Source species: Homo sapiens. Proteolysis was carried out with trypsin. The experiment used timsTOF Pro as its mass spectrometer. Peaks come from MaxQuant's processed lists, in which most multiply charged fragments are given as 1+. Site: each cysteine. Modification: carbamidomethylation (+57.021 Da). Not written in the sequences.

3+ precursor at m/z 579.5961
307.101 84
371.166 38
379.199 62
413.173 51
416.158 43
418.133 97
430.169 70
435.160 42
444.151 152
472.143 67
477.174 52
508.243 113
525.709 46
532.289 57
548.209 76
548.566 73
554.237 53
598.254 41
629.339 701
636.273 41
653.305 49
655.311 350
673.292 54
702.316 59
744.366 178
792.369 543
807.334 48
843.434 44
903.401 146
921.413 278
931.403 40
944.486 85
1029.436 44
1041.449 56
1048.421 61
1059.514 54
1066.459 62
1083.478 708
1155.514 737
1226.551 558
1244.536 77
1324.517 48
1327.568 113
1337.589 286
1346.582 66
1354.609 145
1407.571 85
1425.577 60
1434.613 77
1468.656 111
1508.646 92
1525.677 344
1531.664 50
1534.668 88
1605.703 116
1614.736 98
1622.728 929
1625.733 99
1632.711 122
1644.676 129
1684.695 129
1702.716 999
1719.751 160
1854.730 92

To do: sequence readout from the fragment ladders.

Precursor neutral mass is 1735.766 Da (m/z 579.5961, charge state 3+).

We read the y series from the C-terminus, starting from water plus a proton (19.018):
y? 379.199: +360.181 = a gap, left open
y? 508.243: +129.044 = E
y? 655.311: +147.068 = F
y? 792.369: +137.058 = H
y? 921.413: +129.044 = E
y? 1155.514: +234.101 = a gap that may be A + Y, or F + S, or H + P (this step gives no order)
y? 1226.551: +71.037 = A
y? 1354.609: +128.058 = Q
y? 1468.656: +114.047 = N
y? 1525.677: +57.021 = G
y? 1622.728: +97.051 = P
Last y ion to whole peptide (MH+): 114.05 = N

Combined: NPGNQA<234.101>EHFE<360.181>. These steps give only the mass of each gap.

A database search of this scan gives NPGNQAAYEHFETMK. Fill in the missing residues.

AY accounts for the 234.101 gap (calc. 234.100).
TMK accounts for the 360.181 gap (calc. 360.183).
Total: 1735.762 Da calculated, 1735.766 Da from the precursor.

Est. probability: 99%
Fragment annotation:
* 371.166 = int(GNQA)
* 379.199 = y3
* 430.169 = int(YEH)
* 508.243 = y4
* 636.273 = b7-17
* 653.305 = b7
* 655.311 = y5
* 792.369 = y6
* 903.401 = y7-18
* 921.413 = y7
* 1066.459 = y8-18
* 1155.514 = y9
* 1226.551 = y10
* 1337.589 = y11-17
* 1354.609 = y11
* 1468.656 = y12
* 1508.646 = y13-17
* 1525.677 = y13
* 1605.703 = y14-17
* 1622.728 = y14